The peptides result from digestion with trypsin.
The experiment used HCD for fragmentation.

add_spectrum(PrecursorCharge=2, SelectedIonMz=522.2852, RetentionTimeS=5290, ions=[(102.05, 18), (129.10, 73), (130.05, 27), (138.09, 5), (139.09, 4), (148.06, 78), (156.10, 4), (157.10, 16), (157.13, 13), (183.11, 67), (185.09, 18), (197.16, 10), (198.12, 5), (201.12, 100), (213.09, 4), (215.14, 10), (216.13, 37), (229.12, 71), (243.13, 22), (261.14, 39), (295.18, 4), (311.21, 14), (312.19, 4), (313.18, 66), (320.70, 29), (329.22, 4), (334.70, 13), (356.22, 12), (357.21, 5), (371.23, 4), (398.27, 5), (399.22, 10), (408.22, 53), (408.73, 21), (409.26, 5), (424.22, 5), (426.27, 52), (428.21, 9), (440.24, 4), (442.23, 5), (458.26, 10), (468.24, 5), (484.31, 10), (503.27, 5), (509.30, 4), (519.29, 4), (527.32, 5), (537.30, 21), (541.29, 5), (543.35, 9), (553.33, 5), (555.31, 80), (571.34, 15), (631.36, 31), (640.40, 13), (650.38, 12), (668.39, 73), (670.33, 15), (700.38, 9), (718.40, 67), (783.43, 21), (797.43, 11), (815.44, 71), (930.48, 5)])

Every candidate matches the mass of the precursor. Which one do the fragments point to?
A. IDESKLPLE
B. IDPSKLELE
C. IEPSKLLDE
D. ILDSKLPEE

Choice B, IDPSKLELE. The matched b and y ions number 6 for A, 10 for B, 6 for C and 2 for D.

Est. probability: 99%
Interpreted peaks: 102.05 imm E, 130.05 y1-H2O, 148.06 y1, 201.12 a2, 229.12 b2, 243.13 y2-H2O, 261.14 y2, 295.18 int PSK-H2O, 311.21 int SKL-H2O, 313.18 int PSK, 329.22 int SKL, 356.22 int LEL, 371.23 int KLE, 399.22 y7-H2O++, 426.27 int PSKL, 428.21 int DPSK, 440.24 b8-NH3++, 458.26 int SKLE, 484.31 int KLEL, 503.27 y4, 541.29 b5, 555.31 int PSKLE, 631.36 y5, 668.39 int PSKLEL, 700.38 y6-H2O, 718.40 y6, 783.43 b7, 797.43 y7-H2O, 815.44 y7, 930.48 y8